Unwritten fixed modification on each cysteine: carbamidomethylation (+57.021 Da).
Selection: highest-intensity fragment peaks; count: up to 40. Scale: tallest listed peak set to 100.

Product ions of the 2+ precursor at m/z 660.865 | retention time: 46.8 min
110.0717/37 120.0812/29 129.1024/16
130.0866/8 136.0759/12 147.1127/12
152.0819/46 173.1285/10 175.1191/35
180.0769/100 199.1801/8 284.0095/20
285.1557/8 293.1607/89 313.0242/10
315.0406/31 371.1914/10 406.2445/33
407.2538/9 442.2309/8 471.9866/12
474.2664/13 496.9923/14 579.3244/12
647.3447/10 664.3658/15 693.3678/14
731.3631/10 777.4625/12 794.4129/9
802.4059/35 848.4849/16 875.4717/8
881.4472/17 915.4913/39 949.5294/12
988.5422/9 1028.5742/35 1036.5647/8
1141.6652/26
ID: [Acetyl]-HLLIAQELADR (confident, 99%)
Source protein: G-protein-signaling modulator 1 (GPSM1, Q86YR5); Organism: Homo sapiens; Neutral mass: 1319.715 Da; Order not fixed by the main ion series: Q6-E7, L8-D10
Fragment matches: [(175.12, "y1+"), (474.27, "y4+"), (731.36, "y6+"), (802.41, "y7+"), (915.49, "y8+"), (1028.57, "y9+"), (1141.67, "y10+"), (180.08, "b1+"), (293.16, "b2+"), (406.24, "b3+"), (152.08, "a1+"), (371.19, "internal-QEL"), (442.23, "internal-IAQE"), (110.07, "imm H")]

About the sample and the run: Sample organism: Homo sapiens. The digest was prepared with trypsin. Fragmentation was done with HCD.